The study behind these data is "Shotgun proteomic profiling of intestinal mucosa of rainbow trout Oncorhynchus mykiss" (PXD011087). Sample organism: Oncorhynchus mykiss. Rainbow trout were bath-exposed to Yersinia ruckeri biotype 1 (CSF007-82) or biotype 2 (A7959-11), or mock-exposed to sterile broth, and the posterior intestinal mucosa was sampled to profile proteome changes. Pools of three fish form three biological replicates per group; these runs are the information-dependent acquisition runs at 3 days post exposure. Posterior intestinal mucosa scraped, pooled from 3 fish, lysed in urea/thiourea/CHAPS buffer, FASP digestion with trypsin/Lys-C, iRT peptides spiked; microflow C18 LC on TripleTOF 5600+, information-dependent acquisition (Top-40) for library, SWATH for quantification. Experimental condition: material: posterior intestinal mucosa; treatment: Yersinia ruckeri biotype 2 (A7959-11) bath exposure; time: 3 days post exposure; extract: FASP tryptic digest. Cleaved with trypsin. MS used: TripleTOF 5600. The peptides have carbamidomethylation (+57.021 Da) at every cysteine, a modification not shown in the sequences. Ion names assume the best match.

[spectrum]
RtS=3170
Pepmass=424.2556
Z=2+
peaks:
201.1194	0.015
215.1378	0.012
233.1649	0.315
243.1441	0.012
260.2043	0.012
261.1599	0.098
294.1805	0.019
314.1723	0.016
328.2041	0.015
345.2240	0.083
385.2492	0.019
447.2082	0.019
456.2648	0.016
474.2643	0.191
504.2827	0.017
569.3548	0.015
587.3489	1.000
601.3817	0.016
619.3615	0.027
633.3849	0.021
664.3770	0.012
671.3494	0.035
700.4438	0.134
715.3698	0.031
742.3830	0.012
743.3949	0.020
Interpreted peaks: y4 474.2643; y5 +I 587.3489; y5++ 294.1805; y6 +I 700.4438; b2 +FI 261.1599; a2 233.1649
Match: FIINNVK, about even, 60%; FLLEAVR, less likely, 20%
Different peptides fit this precursor.